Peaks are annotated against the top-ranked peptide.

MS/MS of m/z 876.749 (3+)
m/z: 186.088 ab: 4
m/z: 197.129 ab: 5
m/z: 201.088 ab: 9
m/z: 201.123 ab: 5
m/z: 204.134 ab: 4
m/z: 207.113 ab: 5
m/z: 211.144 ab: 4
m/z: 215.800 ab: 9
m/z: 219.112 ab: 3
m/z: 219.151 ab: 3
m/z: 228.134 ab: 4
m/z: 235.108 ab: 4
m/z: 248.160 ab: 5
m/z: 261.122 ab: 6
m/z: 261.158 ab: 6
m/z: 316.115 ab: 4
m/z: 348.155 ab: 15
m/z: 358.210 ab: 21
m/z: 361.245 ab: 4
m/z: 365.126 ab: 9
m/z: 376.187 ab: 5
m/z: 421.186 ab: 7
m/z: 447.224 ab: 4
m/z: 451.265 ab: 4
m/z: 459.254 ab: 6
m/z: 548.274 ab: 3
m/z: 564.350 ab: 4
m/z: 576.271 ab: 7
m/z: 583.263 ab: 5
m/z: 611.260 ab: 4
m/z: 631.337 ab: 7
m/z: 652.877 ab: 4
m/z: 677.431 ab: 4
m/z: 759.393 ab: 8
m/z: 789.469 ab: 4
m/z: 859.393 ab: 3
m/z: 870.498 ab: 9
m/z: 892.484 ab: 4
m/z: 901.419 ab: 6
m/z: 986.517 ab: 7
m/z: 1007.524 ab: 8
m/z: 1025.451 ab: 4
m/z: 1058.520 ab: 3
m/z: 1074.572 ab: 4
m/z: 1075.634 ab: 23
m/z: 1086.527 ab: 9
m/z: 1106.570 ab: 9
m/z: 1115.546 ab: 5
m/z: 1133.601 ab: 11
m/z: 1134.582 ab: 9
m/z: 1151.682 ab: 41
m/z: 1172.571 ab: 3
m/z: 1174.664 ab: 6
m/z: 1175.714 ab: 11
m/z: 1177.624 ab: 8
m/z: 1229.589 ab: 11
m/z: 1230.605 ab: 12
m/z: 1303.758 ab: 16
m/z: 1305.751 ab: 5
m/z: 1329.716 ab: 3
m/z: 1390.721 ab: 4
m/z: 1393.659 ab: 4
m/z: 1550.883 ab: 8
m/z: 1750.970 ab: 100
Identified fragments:
mz,ion
204.134,y2
261.158,y3
358.210,y4
459.254,y5
631.337,y7
759.393,y8
986.517,y10
1133.601,y11
1329.716,y13
235.108,b2
1025.451,b8
207.113,a2
Likeliest peptide: SFQQC[+57.0215]FNLC[+57.0215]NPVFNLQTATPGGK
Reliability: 99%
Not ruled out: none found
Modifications: carbamidomethylation on C5 and carbamidomethylation on C9
Formula: C115H174N32O35S2
Monoisotopic mass: 2627.2261 Da
Explained intensity: 16%
Backbone bonds with an ion: 11 of 22
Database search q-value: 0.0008
Protein: Glutamine amidotransferase-like class 1 domain-containing protein 1 (gatd1, Q3B7H1)
Location: 22-44
Residues whose order the peaks leave open: S1-F2, Q3-L8, C9-N10, P11-V12, N14-L15, T17-A18, G22-K23

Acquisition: Derived from Danio rerio. Experimental condition: material: regenerating mandible tissue. Cleavage enzyme: trypsin. Spectra from Q Exactive HF. Fragments with a clear isotope pattern were recalculated as singly charged ions.